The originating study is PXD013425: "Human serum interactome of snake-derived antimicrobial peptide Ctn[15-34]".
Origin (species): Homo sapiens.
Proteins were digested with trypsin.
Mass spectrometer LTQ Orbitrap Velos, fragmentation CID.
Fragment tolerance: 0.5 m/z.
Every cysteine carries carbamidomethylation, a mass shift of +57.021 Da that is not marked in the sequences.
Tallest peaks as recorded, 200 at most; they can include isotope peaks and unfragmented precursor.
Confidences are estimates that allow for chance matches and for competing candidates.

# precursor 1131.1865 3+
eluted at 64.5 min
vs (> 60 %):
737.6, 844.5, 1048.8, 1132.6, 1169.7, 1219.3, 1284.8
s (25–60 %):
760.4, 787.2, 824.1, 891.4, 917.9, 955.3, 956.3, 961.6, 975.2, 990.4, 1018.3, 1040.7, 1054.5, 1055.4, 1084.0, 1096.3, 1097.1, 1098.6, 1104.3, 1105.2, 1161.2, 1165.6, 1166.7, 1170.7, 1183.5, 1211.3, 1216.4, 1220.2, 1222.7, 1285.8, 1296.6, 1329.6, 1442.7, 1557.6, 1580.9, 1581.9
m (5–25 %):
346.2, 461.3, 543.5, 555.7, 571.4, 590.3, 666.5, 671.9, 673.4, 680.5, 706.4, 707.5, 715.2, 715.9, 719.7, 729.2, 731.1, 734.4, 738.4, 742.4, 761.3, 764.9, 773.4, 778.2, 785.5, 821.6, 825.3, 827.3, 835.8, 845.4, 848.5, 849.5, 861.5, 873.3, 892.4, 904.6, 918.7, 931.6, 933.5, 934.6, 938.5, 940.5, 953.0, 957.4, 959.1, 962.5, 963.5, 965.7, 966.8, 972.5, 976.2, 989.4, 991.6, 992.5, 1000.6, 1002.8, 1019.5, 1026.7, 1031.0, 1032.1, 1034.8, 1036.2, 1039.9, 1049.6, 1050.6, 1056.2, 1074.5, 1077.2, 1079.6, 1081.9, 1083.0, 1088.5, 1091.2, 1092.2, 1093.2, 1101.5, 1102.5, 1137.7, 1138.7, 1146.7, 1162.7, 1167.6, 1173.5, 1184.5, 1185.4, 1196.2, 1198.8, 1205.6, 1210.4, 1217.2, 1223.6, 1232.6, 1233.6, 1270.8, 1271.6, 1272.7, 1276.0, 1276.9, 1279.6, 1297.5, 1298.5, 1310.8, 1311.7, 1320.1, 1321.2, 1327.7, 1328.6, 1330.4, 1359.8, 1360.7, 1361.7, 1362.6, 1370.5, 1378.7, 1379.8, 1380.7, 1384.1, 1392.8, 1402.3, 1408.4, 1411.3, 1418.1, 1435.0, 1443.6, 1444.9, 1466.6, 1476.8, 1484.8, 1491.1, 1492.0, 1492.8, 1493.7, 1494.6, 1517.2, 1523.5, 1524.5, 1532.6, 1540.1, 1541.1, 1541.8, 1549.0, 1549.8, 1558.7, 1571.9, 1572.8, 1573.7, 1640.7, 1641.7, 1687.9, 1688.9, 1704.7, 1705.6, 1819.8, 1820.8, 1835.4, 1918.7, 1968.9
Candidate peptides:
1) GRFPLYNLGFGHNVDFNFLEVMSM[Oxidation]ENN[Deamidated]GR (90%)
2) GRFPLYNLGFGHNVDFNFLEVMSM[Oxidation]EN[Deamidated]NGR (5%)
The doubt is over which residue is modified.
Modified residues: oxidation on M24 and deamidation on N27; Chemical formula: C151H219N41O45S2; Theoretical neutral mass: 3390.5550 Da; Error: -5.1 ppm; Share of listed intensity explained: 43%; Source protein: Inter-alpha-trypsin inhibitor heavy chain H1 (ITIH1, P19827); Organism: Homo sapiens; Observed mass: 3390.538 Da
Labelled peaks (first sequence):
m/z 461.3: y4
m/z 571.4: b5
m/z 590.3: y5
m/z 680.5: b12^2
m/z 706.4: a6
m/z 734.4: b6
m/z 737.6: b13^2
m/z 787.2: b14^2
m/z 844.5: b15^2
m/z 848.5: b7
m/z 917.9: b16^2
m/z 933.5: a8
m/z 955.3: y8
m/z 956.3: y8 iso1
m/z 961.6: b8
m/z 962.5: b8 iso1
m/z 975.2: b17^2
m/z 1000.6: b9-H2O
m/z 1048.8: b18^2
m/z 1054.5: y9
m/z 1055.4: y9 iso1
m/z 1105.2: b19^2
m/z 1165.6: b10
m/z 1166.7: b10 iso1
m/z 1169.7: b20^2
m/z 1183.5: y10
m/z 1184.5: y10 iso1
m/z 1205.6: b11-NH3
m/z 1216.4: y21^2
m/z 1219.3: b21^2
m/z 1222.7: b11
m/z 1223.6: b11 iso1
m/z 1272.7: y22^2
m/z 1279.6: y11-NH3
m/z 1284.8: b22^2
m/z 1296.6: y11
m/z 1297.5: y11 iso1
m/z 1329.6: y23^2
m/z 1359.8: b12
m/z 1360.7: b12 iso1
m/z 1411.3: y24^2
m/z 1523.5: b26^2
m/z 1557.6: y13
m/z 1558.7: y13 iso1
m/z 1572.8: b14
m/z 1573.7: b14 iso1
m/z 1580.9: b27^2
m/z 1687.9: b15
m/z 1704.7: y14
m/z 1705.6: y14 iso1
m/z 1819.8: y15
m/z 1820.8: y15 iso1